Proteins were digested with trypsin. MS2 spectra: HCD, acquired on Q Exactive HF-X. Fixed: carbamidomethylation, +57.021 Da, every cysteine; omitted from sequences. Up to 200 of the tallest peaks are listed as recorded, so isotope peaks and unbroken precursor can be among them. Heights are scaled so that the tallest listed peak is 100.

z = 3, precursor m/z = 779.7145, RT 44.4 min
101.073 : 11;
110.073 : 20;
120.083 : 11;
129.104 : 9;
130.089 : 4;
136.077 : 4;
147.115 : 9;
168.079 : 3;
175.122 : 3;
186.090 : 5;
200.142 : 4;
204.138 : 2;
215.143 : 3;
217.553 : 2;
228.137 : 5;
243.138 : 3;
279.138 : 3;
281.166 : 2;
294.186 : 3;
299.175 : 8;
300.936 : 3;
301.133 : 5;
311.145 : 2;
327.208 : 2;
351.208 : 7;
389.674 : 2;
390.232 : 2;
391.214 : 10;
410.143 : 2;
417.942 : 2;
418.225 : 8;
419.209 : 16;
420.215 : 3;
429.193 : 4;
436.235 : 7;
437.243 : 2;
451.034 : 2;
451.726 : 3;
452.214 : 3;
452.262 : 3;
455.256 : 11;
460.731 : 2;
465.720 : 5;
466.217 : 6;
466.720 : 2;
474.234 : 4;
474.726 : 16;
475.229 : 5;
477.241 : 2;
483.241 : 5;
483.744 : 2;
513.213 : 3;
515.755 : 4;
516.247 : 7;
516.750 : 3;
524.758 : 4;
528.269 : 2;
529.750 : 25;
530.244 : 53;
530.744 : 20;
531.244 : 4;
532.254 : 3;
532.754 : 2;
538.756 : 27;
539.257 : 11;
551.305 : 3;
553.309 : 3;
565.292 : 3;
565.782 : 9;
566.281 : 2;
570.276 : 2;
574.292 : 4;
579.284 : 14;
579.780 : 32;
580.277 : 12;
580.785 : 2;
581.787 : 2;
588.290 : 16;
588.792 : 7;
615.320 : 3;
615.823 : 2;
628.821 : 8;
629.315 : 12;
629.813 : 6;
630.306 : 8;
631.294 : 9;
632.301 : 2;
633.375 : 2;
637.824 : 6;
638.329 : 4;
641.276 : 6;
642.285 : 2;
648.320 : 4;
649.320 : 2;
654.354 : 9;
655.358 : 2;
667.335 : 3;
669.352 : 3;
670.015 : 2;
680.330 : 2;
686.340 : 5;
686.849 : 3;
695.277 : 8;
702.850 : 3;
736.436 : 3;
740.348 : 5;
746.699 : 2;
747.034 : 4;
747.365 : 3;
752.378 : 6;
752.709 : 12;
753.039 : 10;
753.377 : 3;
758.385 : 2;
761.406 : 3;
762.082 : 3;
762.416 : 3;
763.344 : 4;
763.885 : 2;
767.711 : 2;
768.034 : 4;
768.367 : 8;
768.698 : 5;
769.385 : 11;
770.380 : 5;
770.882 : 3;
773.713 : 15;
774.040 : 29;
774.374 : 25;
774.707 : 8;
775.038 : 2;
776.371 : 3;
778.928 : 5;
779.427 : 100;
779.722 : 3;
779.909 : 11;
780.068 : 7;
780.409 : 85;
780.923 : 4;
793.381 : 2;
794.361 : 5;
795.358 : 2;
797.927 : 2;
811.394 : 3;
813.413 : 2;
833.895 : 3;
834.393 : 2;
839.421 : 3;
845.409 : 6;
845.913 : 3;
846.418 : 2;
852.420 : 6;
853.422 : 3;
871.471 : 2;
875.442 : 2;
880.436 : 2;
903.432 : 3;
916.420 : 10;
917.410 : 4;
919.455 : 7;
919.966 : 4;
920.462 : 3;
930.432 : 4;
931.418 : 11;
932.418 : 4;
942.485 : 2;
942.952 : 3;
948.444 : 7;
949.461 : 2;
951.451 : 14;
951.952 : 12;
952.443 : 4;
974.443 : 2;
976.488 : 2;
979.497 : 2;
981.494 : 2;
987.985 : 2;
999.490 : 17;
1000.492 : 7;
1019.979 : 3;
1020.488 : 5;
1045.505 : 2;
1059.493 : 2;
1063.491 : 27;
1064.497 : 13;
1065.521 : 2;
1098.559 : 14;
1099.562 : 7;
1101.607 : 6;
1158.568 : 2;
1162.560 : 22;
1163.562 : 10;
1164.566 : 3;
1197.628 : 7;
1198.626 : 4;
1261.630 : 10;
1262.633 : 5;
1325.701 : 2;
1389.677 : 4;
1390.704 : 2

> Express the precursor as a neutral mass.
2336.122 Da, which is the difference m/z − 1.00728 multiplied by 3.

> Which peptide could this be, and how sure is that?
QGIHPDYHQVVFM[+15.9949]DTTTGFK, 99%

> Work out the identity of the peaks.
y_1 at 147.115, y_2 at 294.186, y_3 at 351.208, y_5 at 553.309, y_6 at 654.354, y_7 at 769.385, y_8 at 916.420, y_9 at 1063.491, y_10 at 1162.560, y_11 at 1261.630, y_12 at 1389.677, y_13^2 at 763.885, y_14^2 at 845.409, y_16^2 at 951.451, y_17^2 at 1019.979, b_2 at 186.090, b_3 at 299.175, b_4 at 436.235, b_6 at 648.320, b_8 at 948.444, b_8^2 at 474.726, b_9^2 at 538.756, b_10^2 at 588.290, b_11^2 at 637.824, y_1-18 at 129.104, y_1-17 at 130.089, y_8-64 at 852.420, y_9-64 at 999.490, y_10-64 at 1098.559, y_11-64 at 1197.628, y_12-18^2 at 686.340, y_14-64^2 at 813.413, y_16-64^2 at 919.455, y_17-64^2 at 987.985, b_2-18 at 168.079, b_3-18 at 281.166, b_4-18 at 418.225, b_4-17 at 419.209, b_6-18 at 630.306, b_6-17 at 631.294, b_7-18 at 793.381, b_7-17 at 794.361, b_8-18 at 930.432, b_8-17 at 931.418, b_8-18^2 at 465.720, b_8-17^2 at 466.217, b_9-18^2 at 529.750, b_9-17^2 at 530.244, b_10-18^2 at 579.284, b_10-17^2 at 579.780, b_11-18^2 at 628.821, b_11-17^2 at 629.315, b_12-17^2 at 702.850, b_13-17^2 at 776.371, a_1 at 101.073, parent-64^3 at 758.385, parent-18^3 at 773.713, parent-17^3 at 774.040, QV-28 internal at 200.142, QV internal at 228.137, YH internal at 301.133, QVV internal at 327.208, FM[+15.9949]D internal at 410.143, YHQ internal at 429.193, HPDY internal at 513.213, PDYHQ internal at 641.276, PDYHQV internal at 740.348, imm. H at 110.073, imm. F at 120.083, imm. Y at 136.077, b_4-17+i at 420.215, b_4+i at 437.243, b_8-17^2+i at 466.720, b_8^2+i at 475.229, b_9-17^2+i at 530.744, b_9-17^2+2i at 531.244, b_9^2+i at 539.257, b_10-17^2+i at 580.277, b_10-17^2+2i at 580.785, b_10^2+i at 588.792, b_11-17^2+i at 629.813, b_6-17+i at 632.301, b_11^2+i at 638.329, PDYHQ internal+i at 642.285, b_6+i at 649.320, y_6+i at 655.358, parent-17^3+i at 774.374, parent-17^3+2i at 774.707, parent-17^3+3i at 775.038, b_7-17+i at 795.358, y_14^2+i at 845.913, y_14^2+2i at 846.418, y_8-64+i at 853.422, b_8-17+i at 932.418, y_16^2+i at 951.952, y_9-64+i at 1000.492, y_17^2+i at 1020.488, y_9+i at 1064.497, y_10-64+i at 1099.562, y_10+i at 1163.562, y_10+2i at 1164.566, y_11-64+i at 1198.626, y_11+i at 1262.633

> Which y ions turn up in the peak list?
y1, y2, y3, y5, y6, y7, y8, y9, y10, y11, y12, y13, y14, y16 and y17.

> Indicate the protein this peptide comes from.
Large ribosomal subunit protein bL31B (rpmE2, A0AAW9JW86, Carnobacterium maltaromaticum), residues 3 to 22.

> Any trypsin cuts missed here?
None present.

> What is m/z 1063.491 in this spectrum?
The peak at m/z 1063.491 belongs to y_9, i.e. the last 9 residues (FMDTTTGFK), charge 1+.